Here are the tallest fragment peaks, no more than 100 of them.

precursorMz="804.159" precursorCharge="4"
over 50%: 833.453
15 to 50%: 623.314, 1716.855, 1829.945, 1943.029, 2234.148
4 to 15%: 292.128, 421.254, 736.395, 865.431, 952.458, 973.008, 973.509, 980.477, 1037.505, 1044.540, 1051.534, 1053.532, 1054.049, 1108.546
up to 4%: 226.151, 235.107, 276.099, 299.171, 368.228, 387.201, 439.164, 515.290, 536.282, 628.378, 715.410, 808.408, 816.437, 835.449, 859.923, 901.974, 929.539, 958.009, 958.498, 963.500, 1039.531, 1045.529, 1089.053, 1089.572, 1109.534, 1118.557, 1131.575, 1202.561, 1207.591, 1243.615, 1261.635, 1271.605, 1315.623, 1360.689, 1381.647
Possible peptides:
- KPAAFISTISDDRGQELLYAGM[+15.9949]PISDVFR	very high, 99%
PTMs: oxidation on M22
Molecular formula: C143H225N37O45S
Matched intensity: 83%
Bond coverage: 17 of 28
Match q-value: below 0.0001
Protein: ATP citrate synthase (acl1, A0A8S8ZNB4)
Residues: 396-424
Stretches of unproven order: K1-P2, T8-I9, S10-E16, V27-R29
Fragment ions: 226.151 [b(2)], 235.107 [internal YA], 276.099 [internal AGM[+15.9949]], 292.128 [internal YAG], 368.228 [b(4)], 387.201 [internal PAAF], 421.254 [y(3)], 439.164 [internal YAGM[+15.9949]], 515.290 [b(5)], 536.282 [y(4)], 623.314 [y(5)], 628.378 [b(6)], 715.410 [b(7)], 736.395 [y(6)], 816.437 [y(7)-NH3], 833.453 [y(7)], 929.539 [b(9)], 963.500 [b(18)-NH3++], 973.509 [y(9)-CH4SO], 980.477 [y(8)], 1037.505 [y(9)], 1044.540 [b(19)-H2O++], 1053.532 [b(19)++], 1089.053 [b(20)++], 1108.546 [y(10)], 1271.605 [y(11)], 1716.855 [b(16)], 1829.945 [b(17)], 1943.029 [b(18)], 2234.148 [b(21)]
Further peaks fit a co-eluting peptide: AVQYLNEIKDSVVSGFQWATR/3 at m/z 804.42, with 299.171 [b(3)], 808.408 [y(6)], 865.431 [y(7)], 952.458 [y(8)], 1051.534 [y(9)], 1261.635 [b(11)]

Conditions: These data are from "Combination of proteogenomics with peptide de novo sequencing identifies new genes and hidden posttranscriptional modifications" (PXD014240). Sampled organism(s): Sordaria macrospora. Sample details: strain: R19027 (wild type); genotype: wild type; genome: PRJNA391581; material: mycelium; time: 7 days; medium: BMM liquid medium; method: trypsin digestion, pH 8. The peptides come from proteins digested with trypsin.